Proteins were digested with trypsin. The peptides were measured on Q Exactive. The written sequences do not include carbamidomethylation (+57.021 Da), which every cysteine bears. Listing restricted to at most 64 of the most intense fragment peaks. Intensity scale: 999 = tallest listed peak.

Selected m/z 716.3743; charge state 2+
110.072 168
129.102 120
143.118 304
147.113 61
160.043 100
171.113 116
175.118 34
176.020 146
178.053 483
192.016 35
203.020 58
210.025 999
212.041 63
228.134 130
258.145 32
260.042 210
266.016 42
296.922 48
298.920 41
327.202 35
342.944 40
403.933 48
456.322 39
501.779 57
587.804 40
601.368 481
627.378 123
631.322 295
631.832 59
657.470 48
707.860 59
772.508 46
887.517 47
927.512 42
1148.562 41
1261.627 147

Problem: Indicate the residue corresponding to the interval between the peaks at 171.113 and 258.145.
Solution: A residue mass of 87.032, that of serine (S), matches the observed gap of 87.032.

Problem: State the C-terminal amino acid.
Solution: Lysine, written K.

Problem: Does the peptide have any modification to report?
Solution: Modifications to report: none.

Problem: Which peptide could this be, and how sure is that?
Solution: GISGDDDDLLKRK, very strong

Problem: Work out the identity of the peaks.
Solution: 143.118: a2; 631.322: y11++; 1261.627: y11; 129.102: y1-H2O; 171.113: b2; 147.113: y1; 707.860: prec-NH3++; 501.779: y8++; 657.470: y5; 887.517: y7; 772.508: y6; 587.804: y10++; 258.145: b3